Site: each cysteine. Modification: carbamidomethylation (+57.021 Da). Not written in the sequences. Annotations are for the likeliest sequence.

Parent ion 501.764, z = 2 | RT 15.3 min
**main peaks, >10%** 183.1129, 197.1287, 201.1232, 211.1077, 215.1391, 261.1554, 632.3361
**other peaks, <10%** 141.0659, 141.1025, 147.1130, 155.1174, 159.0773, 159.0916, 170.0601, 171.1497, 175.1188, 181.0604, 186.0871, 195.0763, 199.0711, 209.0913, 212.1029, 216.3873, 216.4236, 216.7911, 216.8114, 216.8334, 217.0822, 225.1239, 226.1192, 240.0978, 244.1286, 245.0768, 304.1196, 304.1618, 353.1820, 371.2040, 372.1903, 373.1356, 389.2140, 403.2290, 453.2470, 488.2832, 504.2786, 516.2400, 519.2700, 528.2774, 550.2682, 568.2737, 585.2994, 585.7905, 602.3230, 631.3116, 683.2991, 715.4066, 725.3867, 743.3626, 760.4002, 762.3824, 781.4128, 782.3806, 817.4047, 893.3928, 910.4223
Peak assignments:
175.1188	y1
304.1618	y2
403.2290	y3
504.2786	y4
632.3361	y5
760.4002	y6
244.1286	y4-NH3(2+)
743.3626	y6-NH3
372.1903	y6-NH3(2+)
225.1239	b2-H2O
353.1820	b3-H2O
215.1391	a2
Suggested sequence: ELQQTVER
Estimated probability: 99%
Alternatives: none
Elemental formula: C41H71N13O16 | Cleavages seen: 6 of 7 | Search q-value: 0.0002 | Protein: Nuclear mitotic apparatus protein 1 (NUMA1, A0ABI0P0E9) | Position in protein: 1081-1088 | Precursor neutral mass: 1001.513 Da

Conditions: The sample comes from Bos taurus. Conditions of this sample: material: anterior pituitary; time: 21 weeks of age. Digested with trypsin. Spectra were recorded on Q Exactive HF using HCD fragmentation.